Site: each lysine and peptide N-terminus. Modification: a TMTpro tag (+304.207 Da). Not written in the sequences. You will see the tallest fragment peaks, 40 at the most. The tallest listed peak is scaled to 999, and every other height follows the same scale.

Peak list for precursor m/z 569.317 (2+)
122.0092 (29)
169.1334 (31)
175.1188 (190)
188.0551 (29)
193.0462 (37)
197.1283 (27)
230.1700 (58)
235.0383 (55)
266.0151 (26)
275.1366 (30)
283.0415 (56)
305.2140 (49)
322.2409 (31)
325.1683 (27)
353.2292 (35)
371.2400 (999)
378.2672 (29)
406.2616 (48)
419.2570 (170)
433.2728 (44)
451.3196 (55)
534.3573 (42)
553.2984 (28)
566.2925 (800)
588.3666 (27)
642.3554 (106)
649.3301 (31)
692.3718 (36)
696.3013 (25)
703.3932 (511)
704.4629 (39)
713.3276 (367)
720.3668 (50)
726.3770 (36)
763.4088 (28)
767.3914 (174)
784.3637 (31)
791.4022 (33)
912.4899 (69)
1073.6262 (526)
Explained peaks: 175.12 -> y1+; 371.24 -> y3+; 406.26 -> b1+; 553.30 -> b2+; 767.39 -> b4+; 353.23 -> y3-H2O+; 588.37 -> b3-CH4SO+; 703.39 -> b4-CH4SO+; 378.27 -> a1+; 305.21 -> intact tag
Best candidate: TM[+15.9949]VDPVR, 0.90
PTMs: oxidation on M2
Elemental formula: C42[13C]7H85N11[15N]2O15S
Calculated monoisotopic mass: 1136.6184 Da
Intensity explained: 42%
Protein's organism: Mus musculus
Measured neutral mass: 1136.619 Da

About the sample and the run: Derived from Mus musculus. Experimental condition: strain: C57BL/6J; genotype: wild type; mixed in run: ages 6, 15, 24 and 30 months. Protease used: trypsin. Measurements were performed with Orbitrap Fusion Lumos as the instrument.